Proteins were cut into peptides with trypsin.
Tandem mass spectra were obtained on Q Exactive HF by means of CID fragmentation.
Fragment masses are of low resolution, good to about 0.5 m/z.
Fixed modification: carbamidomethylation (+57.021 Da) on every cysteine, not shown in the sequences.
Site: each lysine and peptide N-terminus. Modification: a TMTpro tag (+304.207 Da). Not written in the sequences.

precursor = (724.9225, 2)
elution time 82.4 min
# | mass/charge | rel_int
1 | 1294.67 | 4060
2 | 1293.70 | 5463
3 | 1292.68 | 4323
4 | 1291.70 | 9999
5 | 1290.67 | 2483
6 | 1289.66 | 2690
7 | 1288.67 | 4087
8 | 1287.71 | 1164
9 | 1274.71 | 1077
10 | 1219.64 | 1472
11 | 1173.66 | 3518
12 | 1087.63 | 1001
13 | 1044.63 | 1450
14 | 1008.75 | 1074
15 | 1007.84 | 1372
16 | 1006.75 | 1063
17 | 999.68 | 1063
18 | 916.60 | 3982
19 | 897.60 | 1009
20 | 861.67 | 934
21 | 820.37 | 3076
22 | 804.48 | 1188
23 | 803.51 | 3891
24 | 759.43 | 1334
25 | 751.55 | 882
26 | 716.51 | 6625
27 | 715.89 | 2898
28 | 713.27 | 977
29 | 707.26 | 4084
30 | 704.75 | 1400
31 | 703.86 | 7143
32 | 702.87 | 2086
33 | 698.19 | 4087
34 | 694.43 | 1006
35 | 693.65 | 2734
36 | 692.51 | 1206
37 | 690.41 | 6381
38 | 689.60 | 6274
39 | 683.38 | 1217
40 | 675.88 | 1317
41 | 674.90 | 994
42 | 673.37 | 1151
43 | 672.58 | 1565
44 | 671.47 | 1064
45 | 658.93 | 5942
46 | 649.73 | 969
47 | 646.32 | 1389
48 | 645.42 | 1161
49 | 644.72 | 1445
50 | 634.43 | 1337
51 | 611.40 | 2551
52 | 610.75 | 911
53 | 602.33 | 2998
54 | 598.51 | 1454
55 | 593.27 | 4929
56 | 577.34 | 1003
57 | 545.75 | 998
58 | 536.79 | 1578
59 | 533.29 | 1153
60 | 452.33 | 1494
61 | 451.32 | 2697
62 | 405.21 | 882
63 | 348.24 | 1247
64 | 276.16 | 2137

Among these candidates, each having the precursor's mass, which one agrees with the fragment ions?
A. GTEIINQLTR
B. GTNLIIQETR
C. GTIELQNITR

Answer: B

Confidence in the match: 99%
Marked peaks: 276.16 is y2; 405.21 is y3; 533.29 is y4; 577.34 is b3; 646.32 is y5; 690.41 is b4; 715.89 is parent-18^2; 759.43 is y6; 803.51 is b5; 804.48 is b5+i; 916.60 is b6; 1044.63 is b7; 1087.63 is y9; 1173.66 is b8; 1274.71 is b9